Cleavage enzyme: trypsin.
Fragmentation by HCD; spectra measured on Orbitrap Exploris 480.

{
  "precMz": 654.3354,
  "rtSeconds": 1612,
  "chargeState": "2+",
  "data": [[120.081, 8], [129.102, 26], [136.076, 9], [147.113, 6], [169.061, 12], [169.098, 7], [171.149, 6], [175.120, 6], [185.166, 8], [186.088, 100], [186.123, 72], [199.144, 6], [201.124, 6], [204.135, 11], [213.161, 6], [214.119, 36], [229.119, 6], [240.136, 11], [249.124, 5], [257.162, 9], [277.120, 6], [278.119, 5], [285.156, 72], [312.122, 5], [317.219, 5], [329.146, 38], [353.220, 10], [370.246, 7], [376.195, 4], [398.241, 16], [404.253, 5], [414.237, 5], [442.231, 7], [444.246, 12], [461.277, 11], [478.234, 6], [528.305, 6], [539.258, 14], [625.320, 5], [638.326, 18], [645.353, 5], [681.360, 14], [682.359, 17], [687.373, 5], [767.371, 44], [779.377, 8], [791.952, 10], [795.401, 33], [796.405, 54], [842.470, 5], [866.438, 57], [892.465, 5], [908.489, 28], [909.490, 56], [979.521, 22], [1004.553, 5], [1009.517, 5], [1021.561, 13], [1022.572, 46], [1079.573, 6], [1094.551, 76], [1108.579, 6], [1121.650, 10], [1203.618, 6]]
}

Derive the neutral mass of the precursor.
That works out to 1306.656 Da: (m/z − 1.00728) × 2.

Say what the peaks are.
136.076	imm Y
175.120	y1
186.123	a2
214.119	b2
312.122	b3-NH3
329.146	b3
376.195	y3
414.237	a4
442.231	b4
539.258	y4
638.326	y5
767.371	y6
866.438	y7
979.521	y8
1094.551	y9

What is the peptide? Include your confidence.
{"NVDIVEVYNSR": 0.99}

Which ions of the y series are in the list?
y1, y3, y4, y5, y6, y7, y8 and y9.

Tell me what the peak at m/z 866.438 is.
m/z 866.438 = y7; the last 7 residues (VEVYNSR), charge 1+.

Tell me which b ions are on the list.
b2, b3 and b4.

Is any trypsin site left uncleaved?
No, none.